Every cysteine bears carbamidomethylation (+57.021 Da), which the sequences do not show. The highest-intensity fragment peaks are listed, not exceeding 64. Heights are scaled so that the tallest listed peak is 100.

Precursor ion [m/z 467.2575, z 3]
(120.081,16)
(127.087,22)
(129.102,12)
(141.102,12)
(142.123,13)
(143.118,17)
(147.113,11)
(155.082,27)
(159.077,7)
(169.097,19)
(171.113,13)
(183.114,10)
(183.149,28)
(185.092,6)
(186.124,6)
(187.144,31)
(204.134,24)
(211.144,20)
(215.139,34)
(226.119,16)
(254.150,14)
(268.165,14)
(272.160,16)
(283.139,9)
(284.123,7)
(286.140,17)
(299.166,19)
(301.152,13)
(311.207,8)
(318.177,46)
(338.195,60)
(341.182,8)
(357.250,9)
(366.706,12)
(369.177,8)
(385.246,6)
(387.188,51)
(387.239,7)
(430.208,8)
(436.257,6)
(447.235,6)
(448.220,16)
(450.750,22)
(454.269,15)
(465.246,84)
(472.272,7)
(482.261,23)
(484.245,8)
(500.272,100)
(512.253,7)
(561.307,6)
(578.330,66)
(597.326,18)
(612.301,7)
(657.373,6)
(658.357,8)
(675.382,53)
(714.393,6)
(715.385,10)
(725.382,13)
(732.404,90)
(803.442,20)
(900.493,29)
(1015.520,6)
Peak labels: 500.272 [b5], 732.404 [y7], 465.246 [y4], 578.330 [y5], 338.195 [y6^2+], 675.382 [y6], 387.188 [TGLD internal], 318.177 [y3], 215.139 [b2], 187.144 [a2], 900.493 [y9], 183.149 [PL-CO internal], 155.082 [GP internal], 204.134 [y2], 482.261 [b5-H2O], 127.087 [GP-CO internal], 450.750 [y9^2+], 803.442 [y8], 211.144 [PL internal], 169.097 [PA internal], 597.326 [b6], 286.140 [GLD internal], 143.118 [GL-CO internal], 120.081 [immonium F], 226.119 [PAG internal], 448.220 [y4-NH3], 272.160 [b3], 254.150 [b3-H2O], 268.165 [GPL internal], 301.152 [y3-NH3], 171.113 [GL internal], 725.382 [b8], 129.102 [y1-H2O], 141.102 [PA-CO internal], 366.706 [y7^2+], 147.113 [y1], 715.385 [y7-NH3], 357.250 [a4], 658.357 [y6-NH3], 284.123 [DPA internal], 159.077 [TG internal], 186.124 [y2-H2O], 385.246 [b4], 561.307 [y5-NH3], 1015.520 [y10], 436.257 [PAGPL internal], 447.235 [y4-H2O]
First choice: ITGLDPAGPLFNGK
Est. probability: 0.99
Modifications: none
Formula: C64H102N16O19
Calculated monoisotopic mass: 1398.7507 Da
Intensity explained: 88%
Taxon: Homo sapiens
Neutral mass: 1398.751 Da
Residues whose order the peaks leave open: I1-T2

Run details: The material is from Homo sapiens. Proteolysis: trypsin. The fragmentation method was HCD.